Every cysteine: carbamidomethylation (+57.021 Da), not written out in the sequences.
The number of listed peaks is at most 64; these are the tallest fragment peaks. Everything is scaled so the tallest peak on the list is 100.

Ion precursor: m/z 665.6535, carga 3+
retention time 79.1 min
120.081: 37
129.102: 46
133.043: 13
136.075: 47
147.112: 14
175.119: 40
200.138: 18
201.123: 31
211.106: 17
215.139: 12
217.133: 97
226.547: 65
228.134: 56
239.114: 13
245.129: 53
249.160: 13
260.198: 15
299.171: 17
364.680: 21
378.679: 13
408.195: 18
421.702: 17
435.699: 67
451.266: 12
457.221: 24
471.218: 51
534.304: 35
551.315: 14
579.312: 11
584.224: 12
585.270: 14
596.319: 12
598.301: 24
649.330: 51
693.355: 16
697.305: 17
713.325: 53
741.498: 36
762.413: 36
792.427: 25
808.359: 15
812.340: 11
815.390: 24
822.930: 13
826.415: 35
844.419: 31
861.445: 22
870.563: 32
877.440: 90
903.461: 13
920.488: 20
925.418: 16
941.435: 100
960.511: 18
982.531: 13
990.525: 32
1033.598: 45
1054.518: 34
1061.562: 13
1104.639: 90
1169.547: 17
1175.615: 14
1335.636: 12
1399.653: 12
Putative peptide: PFITHCNALDIDM[+15.9949]YLR (0.99)
Chemical formula: C88H135N23O26S2
Error: -0.2 ppm
Share of listed intensity explained: 53%
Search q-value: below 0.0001
Source protein: Lysine--tRNA ligase (lysS, H9UDF1)
Location: 206-221
Organism: Fervidobacterium pennivorans
Neutral mass: 1993.939 Da
Stretches of unproven order: P1-F2, I3-H5, Y14-L15
Fragment matches: {"175.119": "y1", "451.266": "y3", "598.301": "y4", "713.325": "y5", "826.415": "y6", "1399.653": "y11", "245.129": "b2", "596.319": "b5", "378.679": "b6²⁺", "435.699": "b7²⁺", "941.435": "b8", "471.218": "b8²⁺", "1054.518": "b9", "1169.547": "b10", "585.270": "b10²⁺", "534.304": "y4-CH4SO", "649.330": "y5-CH4SO", "762.413": "y6-CH4SO", "877.440": "y7-CH4SO", "990.525": "y8-CH4SO", "1061.562": "y9-CH4SO", "1335.636": "y11-CH4SO", "217.133": "a2", "299.171": "int. NAL", "120.081": "imm. F", "133.043": "imm. C(cam)", "136.075": "imm. Y"}

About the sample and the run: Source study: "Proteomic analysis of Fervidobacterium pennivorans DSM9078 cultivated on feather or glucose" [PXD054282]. Sample organism: Fervidobacterium pennivorans DSM 9078. Sample details: strain: DSM 9078; genome: CP003260. Digest: trypsin. Run on Orbitrap Exploris 480.